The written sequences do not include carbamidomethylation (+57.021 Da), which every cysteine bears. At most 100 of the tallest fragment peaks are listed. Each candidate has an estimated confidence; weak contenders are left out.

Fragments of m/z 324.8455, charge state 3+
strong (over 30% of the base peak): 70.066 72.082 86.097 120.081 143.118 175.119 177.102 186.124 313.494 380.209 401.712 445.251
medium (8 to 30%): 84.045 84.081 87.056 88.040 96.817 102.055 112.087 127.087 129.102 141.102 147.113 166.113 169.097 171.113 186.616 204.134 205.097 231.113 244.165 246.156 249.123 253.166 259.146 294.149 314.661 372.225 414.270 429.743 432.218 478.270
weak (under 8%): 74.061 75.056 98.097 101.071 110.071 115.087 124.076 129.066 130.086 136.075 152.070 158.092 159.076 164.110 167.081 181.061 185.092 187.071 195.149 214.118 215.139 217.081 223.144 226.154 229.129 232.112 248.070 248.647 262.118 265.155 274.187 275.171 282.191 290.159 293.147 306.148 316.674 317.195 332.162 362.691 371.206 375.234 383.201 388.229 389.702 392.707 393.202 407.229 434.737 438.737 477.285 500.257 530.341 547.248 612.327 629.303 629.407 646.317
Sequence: NVLEGERR, probability 99%
Molecular formula: C39H69N15O14 | Calculated monoisotopic mass: 971.5148 Da | Share of listed intensity explained: 32% | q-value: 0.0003 | Neutral mass: 971.515 Da
Annotation: 175.119 [y1] | 166.113 [y2^2] | 259.146 [y4^2] | 380.209 [y6^2] | 429.743 [y7^2] | 214.118 [b2] | 158.092 [y1-17] | 500.257 [y4-17] | 629.303 [y5-17] | 314.661 [y5-18^2] | 371.206 [y6-18^2] | 87.056 [a1] | 186.124 [a2] | 72.082 [immonium V] | 84.045 [immonium E-18] | 86.097 [immonium L/I] | 102.055 [immonium E] | 112.087 [immonium R-17]

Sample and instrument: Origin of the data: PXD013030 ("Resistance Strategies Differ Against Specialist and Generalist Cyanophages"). Experimental condition: organism: Synechococcus; treatment: uninfected. Proteolytic enzyme: trypsin. Acquisition: HCD on Q Exactive.